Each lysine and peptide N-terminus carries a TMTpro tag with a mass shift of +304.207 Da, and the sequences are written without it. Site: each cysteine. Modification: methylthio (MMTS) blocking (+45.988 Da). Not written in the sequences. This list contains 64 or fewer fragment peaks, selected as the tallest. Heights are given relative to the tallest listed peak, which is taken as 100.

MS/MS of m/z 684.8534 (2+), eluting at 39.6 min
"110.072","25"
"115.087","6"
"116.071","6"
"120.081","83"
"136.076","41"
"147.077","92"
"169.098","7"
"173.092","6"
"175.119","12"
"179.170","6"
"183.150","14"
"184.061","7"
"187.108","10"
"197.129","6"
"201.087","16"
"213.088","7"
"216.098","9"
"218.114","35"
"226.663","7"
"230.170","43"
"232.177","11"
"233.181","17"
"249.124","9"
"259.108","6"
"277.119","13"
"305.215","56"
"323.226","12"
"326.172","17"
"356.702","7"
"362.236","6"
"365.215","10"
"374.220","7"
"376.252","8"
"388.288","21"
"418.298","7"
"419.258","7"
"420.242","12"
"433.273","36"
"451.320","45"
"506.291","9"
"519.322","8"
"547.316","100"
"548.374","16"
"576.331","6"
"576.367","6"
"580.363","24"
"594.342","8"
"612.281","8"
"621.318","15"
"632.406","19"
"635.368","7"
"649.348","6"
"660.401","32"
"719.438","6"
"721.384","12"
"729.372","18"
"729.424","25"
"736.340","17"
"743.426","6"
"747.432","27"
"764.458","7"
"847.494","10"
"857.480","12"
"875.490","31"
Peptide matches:
1) QNLSQFEAQ (high, 99%)
Molecular formula: C53[13C]7H94N14[15N]2O20 | Calculated mass: 1367.7006 Da | Precursor error: -6.1 ppm | Share of listed intensity explained: 53% | Cleavages seen: 7 of 8 | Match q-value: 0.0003 | Species: Homo sapiens | Neutral mass: 1367.692 Da
Peak identities:
147.077: y1
218.114: y2
433.273: b1
547.316: b2
660.401: b3
747.432: b4
875.490: b5
201.087: y2-NH3
729.424: b4-H2O
857.480: b5-H2O
519.322: a2
632.406: a3
719.438: a4
847.494: a5
216.098: int. SQ
249.124: int. FE-CO
259.108: int. FE-H2O
277.119: int. FE
120.081: immonium F
305.215: cleaved tag

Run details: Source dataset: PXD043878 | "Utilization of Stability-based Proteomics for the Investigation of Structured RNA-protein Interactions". In terms of species, the sample is from Homo sapiens. Enzyme: trypsin. Spectra from Orbitrap Exploris 480, fragmentation method HCD.